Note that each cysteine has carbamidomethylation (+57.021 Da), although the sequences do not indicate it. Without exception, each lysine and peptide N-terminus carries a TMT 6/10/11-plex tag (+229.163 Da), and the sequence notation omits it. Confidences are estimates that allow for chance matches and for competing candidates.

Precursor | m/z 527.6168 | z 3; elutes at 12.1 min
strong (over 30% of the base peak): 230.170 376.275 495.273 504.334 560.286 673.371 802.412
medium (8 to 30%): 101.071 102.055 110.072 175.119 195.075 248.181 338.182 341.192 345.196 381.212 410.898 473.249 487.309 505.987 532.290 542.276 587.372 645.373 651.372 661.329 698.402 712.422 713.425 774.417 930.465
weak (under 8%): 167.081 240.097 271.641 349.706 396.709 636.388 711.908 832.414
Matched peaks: y1 376.275, y2 504.334, y3 651.372, y6³⁺ 341.192, b1 345.196, b3 560.286, b4 673.371, b5 802.412, b6 930.465, y2-NH3 487.309, y3-CH4SO 587.372, b3-H2O 542.276, a3 532.290, a4 645.373, a5 774.417, immonium Q 101.071, immonium E 102.055, whole tag 230.170
Ranked matches:
#1 DQSLEQM(ox)QK	0.99
PTMs: oxidation on M7; Formula: C60[13C]8H115N15[15N]2O23S; Calculated monoisotopic mass: 1579.8282 Da; Precursor error: +0.3 ppm; Matched intensity: 58%; Bonds covered: 7 of 8; Residues the ladder does not order: Q2-S3

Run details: Organism(s): Gallus gallus. The sample: strain: specific-pathogen-free chicken; material: bursa of Fabricius; fraction: 5. Peptides were generated by digestion with trypsin. Instrument and fragmentation method: Q Exactive Plus, HCD.